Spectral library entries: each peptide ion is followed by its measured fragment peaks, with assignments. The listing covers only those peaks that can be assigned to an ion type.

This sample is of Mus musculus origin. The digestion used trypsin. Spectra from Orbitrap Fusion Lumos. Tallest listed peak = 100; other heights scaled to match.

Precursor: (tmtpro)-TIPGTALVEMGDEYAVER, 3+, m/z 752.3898
<peaks>
136.075: I = 6.8 (Y immonium)
175.119: I = 19.8 (y1)
229.118: I = 6.5 (int VE)
238.118: I = 25.1 (int PGT-H2O)
256.129: I = 5.6 (int PGT)
304.161: I = 8.5 (y2)
305.214: I = 6.1 (cleaved tag)
403.229: I = 6.6 (y3)
406.262: I = 27.2 (b1)
474.266: I = 8.5 (y4)
491.351: I = 7.9 (a2)
501.335: I = 9.8 (b2-H2O)
519.346: I = 100.0 (b2)
637.330: I = 18.2 (y5)
673.420: I = 17.5 (b4)
746.471: I = 5.2 (a5)
748.360: I = 5.1 (y6-H2O)
756.456: I = 55.7 (b5-H2O)
766.372: I = 32.0 (y6)
774.467: I = 31.6 (b5)
827.493: I = 44.1 (b6-H2O)
845.503: I = 75.7 (b6)
881.398: I = 12.2 (y7)
938.419: I = 48.7 (y8)
958.587: I = 24.2 (b7)
1069.459: I = 35.4 (y9)
1180.490: I = 11.8 (y10-H2O)
1198.502: I = 35.6 (y10)
1297.569: I = 20.4 (y11)
</peaks>
Confidence in the match: 0.99

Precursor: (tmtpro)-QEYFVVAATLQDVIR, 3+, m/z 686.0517
<peaks>
120.080: I = 34.8 (F immonium)
136.075: I = 20.8 (Y immonium)
175.119: I = 12.0 (y1)
244.092: I = 3.5 (int QD)
271.175: I = 3.3 (y2-NH3)
288.203: I = 4.5 (y2)
305.214: I = 4.8 (cleaved tag)
387.271: I = 16.2 (y3)
433.272: I = 11.0 (b1)
502.298: I = 9.1 (y4)
534.320: I = 3.3 (a2)
562.315: I = 48.4 (b2)
613.331: I = 4.3 (y5-NH3)
630.356: I = 17.7 (y5)
697.383: I = 12.5 (a3)
725.378: I = 83.2 (b3)
743.440: I = 19.1 (y6)
844.487: I = 25.7 (y7)
872.445: I = 100.0 (b4)
897.510: I = 7.5 (y8-H2O)
915.523: I = 37.0 (y8)
943.519: I = 4.4 (a5)
968.549: I = 8.5 (y9-H2O)
971.513: I = 52.0 (b5)
986.560: I = 46.3 (y9)
1067.617: I = 5.0 (y10-H2O)
1070.582: I = 7.8 (b6)
1085.628: I = 26.2 (y10)
1184.696: I = 5.5 (y11)
</peaks>
Confidence in the match: 0.99

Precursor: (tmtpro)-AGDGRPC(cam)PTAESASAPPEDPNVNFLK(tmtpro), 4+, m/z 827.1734
<peaks>
195.113: I = 7.1 (int PP)
199.107: I = 8.0 (int PT)
212.102: I = 38.3 (int PN)
214.118: I = 7.4 (int NV)
227.102: I = 7.6 (int PE)
305.213: I = 11.6 (cleaved tag)
311.171: I = 10.9 (int PNV)
324.155: I = 16.7 (int PPE)
342.129: I = 31.6 (int PED)
376.250: I = 6.4 (b1)
439.182: I = 94.3 (int PPED)
451.319: I = 79.3 (y1)
548.299: I = 20.5 (b3)
553.226: I = 8.6 (int PEDPN)
564.403: I = 53.0 (y2)
650.278: I = 11.5 (int PPEDPN)
711.471: I = 30.5 (y3)
778.871: I = 9.1 (b13-H2O²⁺)
825.513: I = 41.0 (y4)
924.583: I = 12.4 (y5)
1287.637: I = 17.2 (b10)
1416.684: I = 37.5 (b11)
1485.708: I = 15.4 (b12-H2O)
1503.714: I = 33.8 (b12)
1546.755: I = 12.7 (a13)
1574.751: I = 46.1 (b13)
1633.790: I = 32.2 (a14)
1643.773: I = 73.2 (b14-H2O)
1661.785: I = 100.0 (b14)
1704.830: I = 25.7 (a15)
1714.806: I = 41.2 (b15-H2O)
1732.821: I = 68.8 (b15)
2170.989: I = 12.5 (b19)
</peaks>
Confidence in the match: 0.99